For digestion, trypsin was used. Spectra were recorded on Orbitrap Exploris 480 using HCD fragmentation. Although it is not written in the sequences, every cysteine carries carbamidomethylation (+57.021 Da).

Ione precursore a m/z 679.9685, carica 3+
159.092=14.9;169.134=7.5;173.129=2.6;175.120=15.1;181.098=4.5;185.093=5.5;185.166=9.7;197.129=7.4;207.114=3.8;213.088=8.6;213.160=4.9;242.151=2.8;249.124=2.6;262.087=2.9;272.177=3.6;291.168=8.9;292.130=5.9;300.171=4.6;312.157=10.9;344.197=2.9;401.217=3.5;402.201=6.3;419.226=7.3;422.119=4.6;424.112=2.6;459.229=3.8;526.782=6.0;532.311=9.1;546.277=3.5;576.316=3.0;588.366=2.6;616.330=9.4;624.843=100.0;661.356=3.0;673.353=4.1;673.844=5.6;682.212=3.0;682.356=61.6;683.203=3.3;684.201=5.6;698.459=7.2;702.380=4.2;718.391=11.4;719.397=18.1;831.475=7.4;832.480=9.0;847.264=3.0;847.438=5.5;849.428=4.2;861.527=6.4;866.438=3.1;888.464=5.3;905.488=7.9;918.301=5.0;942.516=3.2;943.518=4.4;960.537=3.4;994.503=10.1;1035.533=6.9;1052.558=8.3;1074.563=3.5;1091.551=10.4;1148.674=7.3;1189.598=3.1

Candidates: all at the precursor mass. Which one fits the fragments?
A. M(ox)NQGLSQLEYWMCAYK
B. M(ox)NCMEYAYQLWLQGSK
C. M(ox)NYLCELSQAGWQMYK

The peptide is M(ox)NCMEYAYQLWLQGSK (B).

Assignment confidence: 98%
Peaks accounted for:
159.092,imm W
262.087,b2
291.168,y3
401.217,y4-18
402.201,y4-17
419.226,y4
422.119,b3
532.311,y5
718.391,y6
831.475,y7
942.516,y8-17